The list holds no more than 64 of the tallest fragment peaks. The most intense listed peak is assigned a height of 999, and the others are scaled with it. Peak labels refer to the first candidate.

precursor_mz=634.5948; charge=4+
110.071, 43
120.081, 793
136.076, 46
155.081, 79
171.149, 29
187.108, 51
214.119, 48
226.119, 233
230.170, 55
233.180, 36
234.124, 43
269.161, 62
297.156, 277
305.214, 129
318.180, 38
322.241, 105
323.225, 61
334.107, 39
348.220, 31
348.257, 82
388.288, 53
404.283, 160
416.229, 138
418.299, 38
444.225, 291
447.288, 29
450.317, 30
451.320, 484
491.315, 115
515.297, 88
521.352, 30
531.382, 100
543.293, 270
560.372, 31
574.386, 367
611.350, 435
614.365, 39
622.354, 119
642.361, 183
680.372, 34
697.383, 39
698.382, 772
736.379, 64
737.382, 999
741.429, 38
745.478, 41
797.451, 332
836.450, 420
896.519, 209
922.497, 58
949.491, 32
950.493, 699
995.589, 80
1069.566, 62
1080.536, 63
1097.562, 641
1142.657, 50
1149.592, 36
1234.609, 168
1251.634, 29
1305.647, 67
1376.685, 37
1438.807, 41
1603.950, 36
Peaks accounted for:
ion	m/z
y1	451.320
y2	611.350
y3	698.382
y4	797.451
y5	896.519
y6	995.589
y7	1142.657
y11	1438.807
b1	404.283
b2	491.315
b3	622.354
b4	737.382
b5	836.450
b6	950.493
b7	1097.562
b9	1251.634
y3-H2O	680.372
b7-NH3	1080.536
b9-NH3	1234.609
b10-NH3	1305.647
b11-NH3	1376.685
a6	922.497
a7	1069.566
int(PG)	155.081
int(VS)	187.108
int(VN)	214.119
int(PGA)	226.119
int(PGAA)	297.156
int(AFV)	318.180
int(SMD)	334.107
int(PGAAF)	444.225
int(PGAAFV)	543.293
imm. F	120.081
whole tag	305.214
Shortlist:
1. [+304.2071]-VSMDVNFPGAAFVVVSC[+57.0215]K[+304.2071] | near certain
Elemental formula: C102[13C]14H185N23[15N]4O31S2
Bond coverage: 15 of 17
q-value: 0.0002
Measured neutral mass: 2534.350 Da

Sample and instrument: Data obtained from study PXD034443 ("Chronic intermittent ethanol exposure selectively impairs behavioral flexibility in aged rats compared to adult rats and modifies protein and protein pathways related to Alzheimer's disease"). The sample material stems from Rattus norvegicus. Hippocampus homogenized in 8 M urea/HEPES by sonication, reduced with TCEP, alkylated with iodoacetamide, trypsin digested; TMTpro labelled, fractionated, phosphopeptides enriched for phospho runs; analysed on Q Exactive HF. Sample conditions: material: hippocampus; time: aged (70 weeks old at start); tmt mix: ethanol gavage and water gavage rats; fraction: 16. Proteins were subjected to digestion with trypsin. Run on Q Exactive HF.